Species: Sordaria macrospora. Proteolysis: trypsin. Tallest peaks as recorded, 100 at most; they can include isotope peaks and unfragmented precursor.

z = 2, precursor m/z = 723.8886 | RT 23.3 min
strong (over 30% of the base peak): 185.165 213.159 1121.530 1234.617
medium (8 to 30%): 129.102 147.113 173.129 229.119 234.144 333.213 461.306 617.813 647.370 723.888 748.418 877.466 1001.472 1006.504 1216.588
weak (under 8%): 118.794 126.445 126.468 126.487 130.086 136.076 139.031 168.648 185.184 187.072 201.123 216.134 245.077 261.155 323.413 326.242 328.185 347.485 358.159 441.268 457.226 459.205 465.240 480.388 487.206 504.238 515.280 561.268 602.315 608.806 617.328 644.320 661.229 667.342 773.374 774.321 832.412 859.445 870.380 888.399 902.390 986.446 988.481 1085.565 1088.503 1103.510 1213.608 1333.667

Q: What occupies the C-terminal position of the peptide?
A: K = lysine.

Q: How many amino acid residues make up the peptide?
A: Residue count: 13.

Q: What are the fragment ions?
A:
129.10 → y1-H2O
130.09 → y1-NH3
147.11 → y1
185.17 → a2
187.07 → int. GE
201.12 → int. LD-CO
213.16 → b2
216.13 → y2-H2O
229.12 → int. LD
234.14 → y2
245.08 → int. DE
326.24 → b3
328.19 → int. VLD
333.21 → y3
358.16 → int. LDE
441.27 → b4
457.23 → int. VLDE
461.31 → y4
487.21 → int. LDEE
561.27 → y10^2+
608.81 → y11-H2O^2+
617.81 → y11^2+
647.37 → y6
667.34 → y12^2+
723.89 → p^2+
748.42 → y7
859.45 → y8-H2O
877.47 → y8
988.48 → y9-H2O
1006.50 → y9
1103.51 → y10-H2O
1121.53 → y10
1216.59 → y11-H2O
1234.62 → y11
1333.67 → y12

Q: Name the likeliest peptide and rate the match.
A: LVLDEETGEKVSK (confident)

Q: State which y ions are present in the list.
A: y1, y2, y3, y4, y6, y7, y8, y9, y10, y11 and y12.

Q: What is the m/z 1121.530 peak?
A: m/z 1121.530 represents y10, namely the last 10 residues (DEETGEKVSK), charge 1+.

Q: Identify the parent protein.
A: glutamine--tRNA ligase (SMACR_03036, A0A8S8ZTZ8), residues 26 to 38.